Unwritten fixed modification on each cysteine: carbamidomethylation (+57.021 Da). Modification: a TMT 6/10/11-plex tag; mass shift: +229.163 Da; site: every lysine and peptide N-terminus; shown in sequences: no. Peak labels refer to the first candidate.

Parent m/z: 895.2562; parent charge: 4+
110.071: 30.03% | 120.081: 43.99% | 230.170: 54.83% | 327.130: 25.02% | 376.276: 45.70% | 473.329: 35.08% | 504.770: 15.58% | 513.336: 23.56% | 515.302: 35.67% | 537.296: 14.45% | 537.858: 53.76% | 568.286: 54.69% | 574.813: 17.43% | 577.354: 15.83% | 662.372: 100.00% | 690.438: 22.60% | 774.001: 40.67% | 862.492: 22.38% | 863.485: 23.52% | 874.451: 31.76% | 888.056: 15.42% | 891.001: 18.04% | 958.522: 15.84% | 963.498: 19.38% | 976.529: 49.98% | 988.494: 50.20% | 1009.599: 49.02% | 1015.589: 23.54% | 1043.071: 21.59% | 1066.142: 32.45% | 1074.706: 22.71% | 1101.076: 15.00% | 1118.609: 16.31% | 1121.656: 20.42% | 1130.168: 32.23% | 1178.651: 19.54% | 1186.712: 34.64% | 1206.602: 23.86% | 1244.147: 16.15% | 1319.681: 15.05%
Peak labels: 376.28 = y1+ +K, 473.33 = y2+ +P, 1074.71 = y5+ +FPK, 537.86 = y5++, 774.00 = y7++ +KD, 888.06 = y9++ +LD, 1009.60 = y11++ +NE, 1066.14 = y12++ +I, 1130.17 = y13++ +Q, 1186.71 = y14++ +I, 515.30 = b3+ +EGV, 662.37 = b4+ +F, 874.45 = b6+ +PD, 988.49 = b7+ +N, 1206.60 = b9+ +FA, 1319.68 = b10+ +I, 1121.66 = y13-NH3++, 1244.15 = b18-NH3++, 891.00 = parent-NH3++++, 327.13 = int. PDN, 120.08 = immonium F, 230.17 = whole tag
Candidate sequences:
#1 EGVFPDNFAIQINELDKDFPKPK (99%)
Calculated monoisotopic mass: 3577.0003 Da
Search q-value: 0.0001
Protein: CD2 associated protein (CD2AP, A0ABI7XTI8)
Location: 388-410
Precursor neutral mass: 3576.996 Da

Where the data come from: The sample was prepared from Felis catus. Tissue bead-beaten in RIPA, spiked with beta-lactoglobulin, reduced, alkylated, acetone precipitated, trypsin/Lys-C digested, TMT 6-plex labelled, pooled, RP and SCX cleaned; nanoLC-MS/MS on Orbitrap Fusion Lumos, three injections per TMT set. Sample conditions: material: kidney medulla. The protease here was trypsin. Instrument = Orbitrap Fusion Lumos.